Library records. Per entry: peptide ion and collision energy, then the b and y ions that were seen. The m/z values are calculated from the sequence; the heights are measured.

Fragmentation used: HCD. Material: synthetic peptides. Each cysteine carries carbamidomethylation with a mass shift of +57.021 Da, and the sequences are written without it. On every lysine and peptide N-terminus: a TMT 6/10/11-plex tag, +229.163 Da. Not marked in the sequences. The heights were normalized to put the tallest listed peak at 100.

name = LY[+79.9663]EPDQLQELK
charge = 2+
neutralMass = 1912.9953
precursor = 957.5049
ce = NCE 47
Ion m/z,int,Annotation
343.254,100,b1
376.276,56,y1
489.360,27,y2
586.284,49,b2
618.402,13,y3
715.327,32,b3
746.461,8,y4
812.379,3,b4
859.545,4,y5
927.406,22,b5
987.604,3,y6
1055.465,6,b6
1168.549,2,b7
1199.683,2,y8
END

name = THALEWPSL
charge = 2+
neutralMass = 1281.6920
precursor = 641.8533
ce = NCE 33
Ion m/z,int,Annotation
132.102,1,y1
219.134,16,y2
316.187,100,y3
326.703,12,b4(2+)
331.218,3,b1
391.224,52,b5(2+)
468.277,16,b2
484.264,29,b6(2+)
502.266,12,y4
532.790,34,b7(2+)
539.314,27,b3
576.306,2,b8(2+)
652.398,24,b4
781.441,99,b5
967.520,40,b6
END

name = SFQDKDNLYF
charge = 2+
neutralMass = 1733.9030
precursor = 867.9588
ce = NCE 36
Ion m/z,int,Annotation
166.086,1,y1
317.202,20,b1
329.150,2,y2
464.271,12,b2
532.811,7,b5(2+)
590.324,87,b6(2+)
592.329,13,b3
647.346,100,b7(2+)
703.888,45,b8(2+)
707.356,56,b4
785.419,20,b9(2+)
1028.561,21,y6
1143.588,6,y7
1179.641,3,b6
1271.647,5,y8
1293.684,5,b7
1418.715,5,y9
END

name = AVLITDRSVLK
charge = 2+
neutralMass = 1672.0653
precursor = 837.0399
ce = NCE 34
Ion m/z,int,Annotation
301.207,94,b1
376.276,62,y1
400.276,100,b2
416.284,49,y5(2+)
489.360,31,y2
499.813,7,b7(2+)
513.360,90,b3
524.322,3,y7(2+)
543.329,3,b8(2+)
580.864,6,y8(2+)
588.428,12,y3
592.864,7,b9(2+)
626.444,44,b4
637.406,6,y9(2+)
649.406,8,b10(2+)
675.460,33,y4
727.492,15,b5
831.561,67,y5
842.518,50,b6
946.588,7,y6
998.620,10,b7
1047.636,20,y7
1085.652,5,b8
1160.720,28,y8
1184.720,6,b9
1273.804,35,y9
1297.804,12,b10
1372.873,22,y10
END

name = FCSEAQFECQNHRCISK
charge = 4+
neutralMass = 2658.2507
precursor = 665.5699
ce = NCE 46
Ion m/z,int,Annotation
376.276,17,y1
377.239,53,b1
446.765,8,y5(2+)
463.308,33,y2
515.295,18,y6(2+)
537.269,61,b2
572.316,8,y7(2+)
576.392,12,y3
624.301,54,b3
636.346,5,y8(2+)
716.361,13,y9(2+)
736.422,17,y4
753.344,100,b4
780.882,11,y10(2+)
824.381,30,b5
854.416,11,y11(2+)
952.440,15,b6
END

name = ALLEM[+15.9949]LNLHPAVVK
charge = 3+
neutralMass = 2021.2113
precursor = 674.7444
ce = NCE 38
Ion m/z,int,Annotation
301.207,6,b1
371.755,11,y5(2+)
376.276,33,y1
414.291,10,b2
440.284,6,y6(2+)
475.344,29,y2
527.375,14,b3
574.413,19,y3
640.865,4,b9(2+)
645.450,16,y4
656.418,20,b4
742.502,100,y5
803.453,12,b5
879.561,4,y6
916.538,4,b6
1030.580,11,b7
1143.665,7,b8
END